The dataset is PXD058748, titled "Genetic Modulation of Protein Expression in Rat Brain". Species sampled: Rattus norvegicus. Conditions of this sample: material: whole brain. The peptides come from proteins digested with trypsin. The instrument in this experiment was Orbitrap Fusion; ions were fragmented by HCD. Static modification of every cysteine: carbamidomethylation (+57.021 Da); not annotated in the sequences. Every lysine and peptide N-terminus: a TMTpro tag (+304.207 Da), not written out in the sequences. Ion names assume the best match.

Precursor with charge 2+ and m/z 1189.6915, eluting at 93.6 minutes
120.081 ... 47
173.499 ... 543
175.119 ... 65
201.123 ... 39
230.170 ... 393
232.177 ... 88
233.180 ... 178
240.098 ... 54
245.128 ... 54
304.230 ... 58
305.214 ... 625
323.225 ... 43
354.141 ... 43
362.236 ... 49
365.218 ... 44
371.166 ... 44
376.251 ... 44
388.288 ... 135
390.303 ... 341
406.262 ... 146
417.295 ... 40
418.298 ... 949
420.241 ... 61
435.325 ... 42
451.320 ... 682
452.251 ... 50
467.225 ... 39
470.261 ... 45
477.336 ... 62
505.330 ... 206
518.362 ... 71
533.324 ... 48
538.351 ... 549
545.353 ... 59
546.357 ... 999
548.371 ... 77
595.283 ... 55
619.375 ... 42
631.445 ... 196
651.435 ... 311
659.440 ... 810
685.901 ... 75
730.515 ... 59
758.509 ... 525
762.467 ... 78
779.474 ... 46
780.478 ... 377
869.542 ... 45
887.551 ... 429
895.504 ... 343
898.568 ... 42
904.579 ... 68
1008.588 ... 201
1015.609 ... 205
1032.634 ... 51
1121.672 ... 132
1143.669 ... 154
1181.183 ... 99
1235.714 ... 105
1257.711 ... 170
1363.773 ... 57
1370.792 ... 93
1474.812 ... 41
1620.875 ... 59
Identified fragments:
y1 +K 451.320
y2 +S 538.351
y3 +L 651.435
y4 +E 780.478
y5 +D 895.504
y6 +I 1008.588
y7 +L 1121.672
y8 +N 1235.714
y9 +Q 1363.773
y11 +EQ 1620.875
b1 +L 418.298
b2 +Q 546.357
b3 +I 659.440
b4 +V 758.509
b5 +E 887.551
b6 +Q 1015.609
b7 +Q 1143.669
b8 +N 1257.711
b9 +L 1370.792
y4-H2O 762.467
y10-NH3 1474.812
b5-H2O 869.542
a1 390.303
a2 518.362
a3 631.445
a4 730.515
prec-NH3(2+) 1181.183
internal LS 201.123
internal QQN 371.166
internal QIVE 470.261
whole tag 305.214
ID: LQIVEQQNLIDELSK, firm
Formula: C93[13C]14H182N22[15N]4O33; Calculated mass: 2377.3714 Da; Error: -1.2 ppm; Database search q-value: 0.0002; Precursor neutral mass: 2377.368 Da; Stretches of unproven order: none